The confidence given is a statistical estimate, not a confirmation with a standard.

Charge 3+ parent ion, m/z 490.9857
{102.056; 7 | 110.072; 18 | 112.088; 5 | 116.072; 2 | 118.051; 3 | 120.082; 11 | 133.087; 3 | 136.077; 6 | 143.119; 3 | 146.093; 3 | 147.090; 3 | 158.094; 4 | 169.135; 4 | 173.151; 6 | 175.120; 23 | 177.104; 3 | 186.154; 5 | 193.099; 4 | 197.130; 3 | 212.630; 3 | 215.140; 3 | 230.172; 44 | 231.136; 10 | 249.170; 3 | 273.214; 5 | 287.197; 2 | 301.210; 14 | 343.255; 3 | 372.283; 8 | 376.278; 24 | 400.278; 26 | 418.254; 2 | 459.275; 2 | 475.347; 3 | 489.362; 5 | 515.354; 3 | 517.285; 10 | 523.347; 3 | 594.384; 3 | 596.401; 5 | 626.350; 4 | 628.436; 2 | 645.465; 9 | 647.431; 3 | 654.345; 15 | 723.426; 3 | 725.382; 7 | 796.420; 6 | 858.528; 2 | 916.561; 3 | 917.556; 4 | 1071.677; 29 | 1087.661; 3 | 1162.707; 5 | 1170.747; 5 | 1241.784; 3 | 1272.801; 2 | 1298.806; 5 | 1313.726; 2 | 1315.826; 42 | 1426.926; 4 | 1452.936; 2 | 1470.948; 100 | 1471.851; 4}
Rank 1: (tmt)-AVPVTELK(tmt)R
Match confidence: 99%
Share of listed intensity explained: 52%; Protein's organism: Cupriavidus necator
Explained peaks: 102.06: immonium E, 112.09: immonium R-NH3, 158.09: y1-NH3+, 175.12: y1+, 230.17: tag ion, 273.21: a1+, 301.21: b1+, 372.28: a2+, 400.28: b2+, 515.35: y2-NH3+, 596.40: b4+, 628.44: y3-NH3+, 645.47: y3+, 858.53: y5-NH3+, 1071.68: y7+, 1170.75: y8+, 1470.95: precursor+

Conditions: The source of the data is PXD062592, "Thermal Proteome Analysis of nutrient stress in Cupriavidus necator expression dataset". Sample origin: Cupriavidus necator H16. Conditions of this sample: strain: H16; material: cells. The proteins were cleaved with trypsin. Measured on Q Exactive. Where isotope peaks gave a fragment's charge, it was converted to its singly charged m/z.